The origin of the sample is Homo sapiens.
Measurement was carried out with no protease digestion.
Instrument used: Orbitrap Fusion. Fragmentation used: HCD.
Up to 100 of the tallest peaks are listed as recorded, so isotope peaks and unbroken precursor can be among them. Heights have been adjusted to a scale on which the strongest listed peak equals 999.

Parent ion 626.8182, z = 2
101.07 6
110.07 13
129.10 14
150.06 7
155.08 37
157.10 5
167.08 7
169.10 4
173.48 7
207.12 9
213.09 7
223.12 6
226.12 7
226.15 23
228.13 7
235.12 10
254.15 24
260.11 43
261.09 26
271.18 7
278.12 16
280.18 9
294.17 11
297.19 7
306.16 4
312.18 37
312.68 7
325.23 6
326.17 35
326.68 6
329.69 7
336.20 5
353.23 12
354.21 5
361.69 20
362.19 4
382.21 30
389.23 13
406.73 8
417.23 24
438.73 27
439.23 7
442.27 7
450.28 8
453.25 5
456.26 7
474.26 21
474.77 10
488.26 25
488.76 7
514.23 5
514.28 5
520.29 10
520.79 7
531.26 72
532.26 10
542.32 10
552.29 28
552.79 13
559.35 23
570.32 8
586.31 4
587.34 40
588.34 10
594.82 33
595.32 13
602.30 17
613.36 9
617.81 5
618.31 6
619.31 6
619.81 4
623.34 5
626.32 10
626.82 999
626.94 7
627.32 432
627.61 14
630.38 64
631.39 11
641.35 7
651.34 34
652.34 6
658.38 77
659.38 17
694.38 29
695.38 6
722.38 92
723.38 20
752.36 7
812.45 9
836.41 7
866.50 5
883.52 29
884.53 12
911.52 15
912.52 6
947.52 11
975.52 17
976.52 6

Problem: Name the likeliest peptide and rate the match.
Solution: RM(ox)LPHAPGVQM (prob. 99%)

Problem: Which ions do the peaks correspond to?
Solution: 101.07 immonium Q, 110.07 immonium H, 150.06 y1, 226.12 internal APG, 254.15 internal PGV, 260.11 y2-18, 261.09 y2-17, 278.12 y2, 306.16 internal PHA, 326.17 b5^2+, 326.68 b5^2+ isotope, 353.23 b3-64, 361.69 b6^2+, 362.19 b6^2+ isotope, 382.21 internal PGVQ, 389.23 a3, 417.23 b3, 438.73 b8^2+, 439.23 b8^2+ isotope, 450.28 b4-64, 488.26 b9^2+, 488.76 b9^2+ isotope, 514.23 y5-17, 514.28 b4, 531.26 y5, 532.26 y5 isotope, 552.29 b10^2+, 552.79 b10^2+ isotope, 587.34 b5-64, 588.34 b5-64 isotope, 594.82 precursor-64^2+, 595.32 precursor-64^2+ isotope, 602.30 y6, 617.81 precursor-18^2+, 618.31 precursor-17^2+, 623.34 a5, 626.82 precursor^2+, 627.32 precursor^2+ isotope, 651.34 b5, 652.34 b5 isotope, 658.38 b6-64, 659.38 b6-64 isotope, 694.38 a6, 695.38 a6 isotope, 722.38 b6, 723.38 b6 isotope, 812.45 b8-64, 836.41 y8, 911.52 b9-64, 912.52 b9-64 isotope, 947.52 a9, 975.52 b9, 976.52 b9 isotope

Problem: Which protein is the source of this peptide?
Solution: Histone deacetylase 1 (HDAC1, Q13547), residues 371 to 381; the same sequence is also encoded elsewhere (other genes: 1).

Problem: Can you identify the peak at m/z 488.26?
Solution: m/z 488.26, ion b9^2+, the first 9 residues (RMLPHAPGV), charge 2+.

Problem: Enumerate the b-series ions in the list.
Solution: b3, b4, b5, b6, b8, b9 and b10.

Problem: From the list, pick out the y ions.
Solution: y1, y2, y5, y6 and y8.